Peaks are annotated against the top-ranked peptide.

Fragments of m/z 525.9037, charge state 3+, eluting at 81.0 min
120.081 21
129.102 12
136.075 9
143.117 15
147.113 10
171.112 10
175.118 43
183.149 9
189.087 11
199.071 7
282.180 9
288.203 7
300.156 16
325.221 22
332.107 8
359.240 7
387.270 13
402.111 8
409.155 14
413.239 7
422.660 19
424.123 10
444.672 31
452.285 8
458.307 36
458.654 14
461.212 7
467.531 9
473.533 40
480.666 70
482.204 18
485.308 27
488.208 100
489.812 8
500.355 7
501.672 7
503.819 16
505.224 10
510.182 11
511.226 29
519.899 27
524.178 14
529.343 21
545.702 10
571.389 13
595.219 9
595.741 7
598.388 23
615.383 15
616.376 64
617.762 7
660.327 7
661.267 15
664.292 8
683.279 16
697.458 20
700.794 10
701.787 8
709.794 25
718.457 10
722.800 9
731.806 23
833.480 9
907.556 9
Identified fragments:
175.118 y1 +R
288.203 y2 +L
387.270 y3 +V
458.307 y4 +A
529.343 y5 +A
616.376 y6 +S
617.762 y11++
683.279 y12++ +M
731.806 y13++ +P
488.208 y13+++
722.800 y13-H2O++
183.149 a2
519.899 parent-H2O+++
120.081 Imm-F
Leading candidate: LPMFGC(+57.02)TDSAAVLR with a calcium ion in place of two protons (+37.947 Da); the site is not settled (good, 90%)
Source protein: Ribulose bisphosphate carboxylase small subunit, chloroplastic (RBCS, A0A176W791) | Protein positions: 130-143 | Species: Marchantia polymorpha | Neutral mass: 1574.689 Da

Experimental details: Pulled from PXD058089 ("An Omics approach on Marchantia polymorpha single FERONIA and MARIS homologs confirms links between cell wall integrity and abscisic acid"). Sample source (organism): Marchantia polymorpha. Conditions of this sample: run type: fraction series; material: thallus with rhizoids; pooled conditions: Tak-1, Tak-2, Mpfer-1, Mpmri-1; extract: strong cation exchange fractionation; fraction: SCX fraction 7. The peptides come from proteins digested with trypsin. Setup: Q Exactive Plus, HCD.